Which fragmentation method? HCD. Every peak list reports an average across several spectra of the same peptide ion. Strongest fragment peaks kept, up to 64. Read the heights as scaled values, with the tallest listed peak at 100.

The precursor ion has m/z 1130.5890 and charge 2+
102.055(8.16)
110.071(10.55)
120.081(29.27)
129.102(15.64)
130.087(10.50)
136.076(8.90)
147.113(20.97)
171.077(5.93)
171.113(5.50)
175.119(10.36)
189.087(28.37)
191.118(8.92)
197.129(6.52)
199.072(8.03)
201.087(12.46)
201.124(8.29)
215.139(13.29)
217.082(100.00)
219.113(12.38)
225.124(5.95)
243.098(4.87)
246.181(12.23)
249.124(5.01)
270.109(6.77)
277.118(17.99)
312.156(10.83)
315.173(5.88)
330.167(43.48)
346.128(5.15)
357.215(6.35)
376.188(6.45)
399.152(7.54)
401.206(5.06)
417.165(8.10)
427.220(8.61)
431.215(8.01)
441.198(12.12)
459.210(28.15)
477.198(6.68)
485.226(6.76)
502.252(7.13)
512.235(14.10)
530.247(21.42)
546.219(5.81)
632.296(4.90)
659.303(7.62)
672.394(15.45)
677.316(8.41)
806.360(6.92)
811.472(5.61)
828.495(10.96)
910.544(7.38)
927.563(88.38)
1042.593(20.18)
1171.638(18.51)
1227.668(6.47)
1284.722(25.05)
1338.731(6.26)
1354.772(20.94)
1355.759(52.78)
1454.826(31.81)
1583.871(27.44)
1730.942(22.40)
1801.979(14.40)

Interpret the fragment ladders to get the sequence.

The precursor at m/z 1130.5890 with charge 2+ has a neutral mass of 2259.163 Da.

y ladder as read from the C-terminus, with water plus a proton (19.018) as the base:
y1 147.113: +128.095 = K
y2 246.181: +99.068 = V
y ion 672.394: +426.213 = unidentified residues
y ion 828.495: +156.101 = R
y ion 927.563: +99.068 = V
y ion 1042.593: +115.030 = possibly D
y ion 1171.638: +129.045 = E
y ion 1284.722: +113.084 = L/I
y ion 1355.759: +71.037 = A
y ion 1454.826: +99.067 = V
y ion 1583.871: +129.045 = E
y ion 1730.942: +147.071 = F
y ion 1801.979: +71.037 = A
Difference between MH+ and the last y ion: 458.19 = unidentified residues

Take a proton (1.007) as the start and read the b series from the N-terminus:
b2 217.082: +216.075 = maybe C + L/I, or D + T, or E + S; order not shown
b3 330.167: +113.085 = L/I
b4 459.210: +129.043 = E
b5 530.247: +71.037 = A
b6 677.316: +147.069 = F
b7 806.360: +129.044 = E

Partial sequence: (216.075 Da)LEAFEVALE(115.030 Da)VR(426.213 Da)VK. L = Leu or Ile.

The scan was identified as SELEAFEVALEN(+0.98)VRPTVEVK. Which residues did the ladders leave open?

- SE: calculated 216.075, observed 216.075
- N(+0.98): calculated 115.027, observed 115.030
- PTVE: calculated 426.211, observed 426.213
Peptide mass: 2259.163 Da (calculated).

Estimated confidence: very strong, 99%
Annotation:
- b2, 217.082
- y8, 927.563
- y12, 1355.759
- b3, 330.167
- y13, 1454.826
- imm(F), 120.081
- a2, 189.087
- b4, 459.210
- y14, 1583.871
- y11, 1284.722
- y15, 1730.942
- b5, 530.247
- y1, 147.113
- y9, 1042.593
- y10, 1171.638
- int. FE, 277.118
- y1-18, 129.102
- y6, 672.394
- y16, 1801.979
- b5-18, 512.235
- int. EA, 201.087
- int. AF, 219.113
- y2, 246.181
- b4-18, 441.198
- y7, 828.495
- b3-18, 312.156
- y1-17, 130.087
- int. AF-28, 191.118
- int. PTVE, 427.220
- b6, 677.316
- int. TV, 201.124
- imm(E), 102.055
- b2-18, 199.072
- a4, 431.215
- b6-18, 659.303
- y8-17, 910.544
- a5, 502.252
- b7, 806.360
- int. EAFE, 477.198
- int. FEV, 376.188
- y3-18, 357.215
- y12-17, 1338.731
- y7-17, 811.472
- int. VA, 171.113
- int. FE-28, 249.124